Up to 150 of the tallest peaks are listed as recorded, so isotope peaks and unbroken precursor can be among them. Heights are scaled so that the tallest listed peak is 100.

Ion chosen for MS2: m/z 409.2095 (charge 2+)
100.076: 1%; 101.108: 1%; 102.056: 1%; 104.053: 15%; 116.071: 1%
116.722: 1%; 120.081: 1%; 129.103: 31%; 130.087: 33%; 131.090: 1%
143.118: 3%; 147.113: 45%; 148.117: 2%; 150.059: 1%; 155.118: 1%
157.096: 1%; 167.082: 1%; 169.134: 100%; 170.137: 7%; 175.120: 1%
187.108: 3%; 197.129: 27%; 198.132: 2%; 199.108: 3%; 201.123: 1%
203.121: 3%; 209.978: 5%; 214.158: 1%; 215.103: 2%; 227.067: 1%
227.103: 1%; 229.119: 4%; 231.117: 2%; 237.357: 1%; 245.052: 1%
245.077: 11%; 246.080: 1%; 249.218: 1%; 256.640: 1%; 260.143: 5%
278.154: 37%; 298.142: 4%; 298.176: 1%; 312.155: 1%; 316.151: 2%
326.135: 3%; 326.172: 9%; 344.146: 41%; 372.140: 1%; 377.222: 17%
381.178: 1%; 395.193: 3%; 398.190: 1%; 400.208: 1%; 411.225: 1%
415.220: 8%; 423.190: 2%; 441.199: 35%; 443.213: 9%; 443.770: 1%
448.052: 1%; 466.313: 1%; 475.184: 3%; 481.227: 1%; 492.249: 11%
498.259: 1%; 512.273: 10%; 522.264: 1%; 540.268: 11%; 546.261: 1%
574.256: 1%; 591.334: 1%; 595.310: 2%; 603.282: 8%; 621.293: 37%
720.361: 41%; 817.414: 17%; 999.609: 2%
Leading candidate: PVEDVMK (99%)
Modified residues: none; Calculated mass: 816.4051 Da; Precursor mass error: -0.8 ppm; Taxon: Bacillus subtilis; Measured neutral mass: 816.404 Da; Peptide ends: one end was not made by the enzyme; Order taken from the database: none
Peak annotations:
| m/z | ion |
|---|---|
| 147.11 | y1 |
| 278.15 | y2 |
| 377.22 | y3 |
| 492.25 | y4 |
| 621.29 | y5 |
| 720.36 | y6 |
| 197.13 | b2 |
| 326.17 | b3 |
| 441.20 | b4 |
| 540.27 | b5 |
| 129.10 | y1-H2O |
| 130.09 | y1-NH3 |
| 260.14 | y2-H2O |
| 603.28 | y5-H2O |
| 423.19 | b4-H2O |
| 169.13 | a2 |
| 298.18 | a3 |
| 512.27 | a5 |
| 400.21 | precursor-H2O^2 |
| 817.41 | precursor |
| 187.11 | int DV-CO |
| 201.12 | int VE-CO |
| 203.12 | int VM-CO |
| 215.10 | int DV |
| 227.07 | int ED-H2O |
| 229.12 | int VE |
| 231.12 | int VM |
| 245.08 | int ED |
| 326.14 | int VED-H2O |
| 344.15 | int VED |
| 443.21 | int VEDV |
| 475.18 | int EDVM |
| 101.11 | imm K |
| 102.06 | imm E |
| 104.05 | imm M |
| 131.09 | y1-NH3 iso1 |
| 148.12 | y1 iso1 |
| 170.14 | a2 iso1 |
| 198.13 | b2 iso1 |
| 246.08 | int ED iso1 |

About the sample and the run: Sample origin: Bacillus subtilis subsp. subtilis str. 168. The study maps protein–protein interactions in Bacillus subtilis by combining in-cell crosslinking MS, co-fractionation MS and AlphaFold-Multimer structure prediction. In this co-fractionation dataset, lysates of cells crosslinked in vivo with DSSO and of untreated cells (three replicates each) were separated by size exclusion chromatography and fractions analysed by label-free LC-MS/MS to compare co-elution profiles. Sample details: strain: 168. Peptides were produced with trypsin as the protease. The experiment used Q Exactive as its mass spectrometer.